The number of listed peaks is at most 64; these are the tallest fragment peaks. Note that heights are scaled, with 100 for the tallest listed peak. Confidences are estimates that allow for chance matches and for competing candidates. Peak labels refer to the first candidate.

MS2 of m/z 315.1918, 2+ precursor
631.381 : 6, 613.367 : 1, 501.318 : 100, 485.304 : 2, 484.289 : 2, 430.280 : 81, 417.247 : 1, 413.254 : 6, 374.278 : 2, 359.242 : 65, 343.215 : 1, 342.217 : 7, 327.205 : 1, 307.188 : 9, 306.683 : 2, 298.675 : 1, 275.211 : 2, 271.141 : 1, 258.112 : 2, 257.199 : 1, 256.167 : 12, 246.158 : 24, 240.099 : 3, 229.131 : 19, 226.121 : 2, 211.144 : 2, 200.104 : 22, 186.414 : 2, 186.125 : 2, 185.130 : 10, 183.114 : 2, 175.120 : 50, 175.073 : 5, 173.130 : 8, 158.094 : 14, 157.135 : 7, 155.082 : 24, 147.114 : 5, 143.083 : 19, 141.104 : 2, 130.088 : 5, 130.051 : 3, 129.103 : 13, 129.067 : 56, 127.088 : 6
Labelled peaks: y_1 +R 175.120, y_2 +A 246.158, y_3 +L 359.242, y_4 +A 430.280, y_5 +A 501.318, b_2 +GA 129.067, b_3 +A 200.104, b_4 +A 271.141, y_1-NH3 158.094, y_2-NH3 229.131, y_3-NH3 342.217, y_4-NH3 413.254, y_5-NH3 484.289, AA internal 143.083, AL-CO internal 157.135, AL internal 185.130, AAL internal 256.167, AAAL internal 327.205
Call: GAAALAR
Estimated confidence: firm
Formula: C26H48N10O8
Cleavages seen: 5 of 6
Precursor neutral mass: 628.369 Da
Stretches of unproven order: G1-A2

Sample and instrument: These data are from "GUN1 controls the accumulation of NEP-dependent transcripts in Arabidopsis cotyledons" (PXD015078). The sample was taken from Arabidopsis thaliana. Experimental condition: strain: Col-0; genotype: wild type; material: seedlings (cotyledons); treatment: lincomycin; time: 6 days after sowing; extract: soluble protein fraction. Enzyme used for proteolysis: trypsin. MS/MS acquired on Q Exactive.